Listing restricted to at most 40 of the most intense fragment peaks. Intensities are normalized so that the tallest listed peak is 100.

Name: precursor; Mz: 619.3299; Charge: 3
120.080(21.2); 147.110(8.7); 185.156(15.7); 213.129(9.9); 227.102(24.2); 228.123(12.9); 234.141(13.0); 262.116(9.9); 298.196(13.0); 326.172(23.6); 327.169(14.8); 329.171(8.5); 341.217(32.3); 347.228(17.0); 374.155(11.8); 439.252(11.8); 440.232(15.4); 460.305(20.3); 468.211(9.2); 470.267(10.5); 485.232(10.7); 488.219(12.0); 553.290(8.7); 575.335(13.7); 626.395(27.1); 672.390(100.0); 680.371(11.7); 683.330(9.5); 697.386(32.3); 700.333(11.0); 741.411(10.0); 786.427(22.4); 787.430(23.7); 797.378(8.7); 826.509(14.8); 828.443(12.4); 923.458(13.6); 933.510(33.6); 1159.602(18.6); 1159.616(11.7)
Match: IVQLGGEPEFNPDLLSK - 99%
PTMs: none
Formula: C84H134N20O27
Precursor error: -2.6 ppm
Matched intensity: 57%
Bonds covered: 9 of 16
Observed mass: 1854.968 Da
Stretches of unproven order: I1-Q3, L4-E7, P8-E9, S16-K17
Marked peaks:
- 672.390: y6
- 933.510: y8
- 697.386: b7
- 341.217: b3
- 227.102: internal EP
- 326.172: internal PDL
- 786.427: y7
- 120.080: imm F
- 460.305: y4
- 1159.602: y10
- 347.228: y3
- 575.335: y5
- 234.141: y2
- 439.252: internal PDLL
- 680.371: b7-NH3
- 262.116: internal FN

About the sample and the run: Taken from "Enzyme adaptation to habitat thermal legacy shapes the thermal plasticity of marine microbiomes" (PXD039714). The sample: organism: marine sediment microbial community; material: marine sediment proteome. Cleavage enzyme: trypsin. Mass spectrometer: TripleTOF 5600.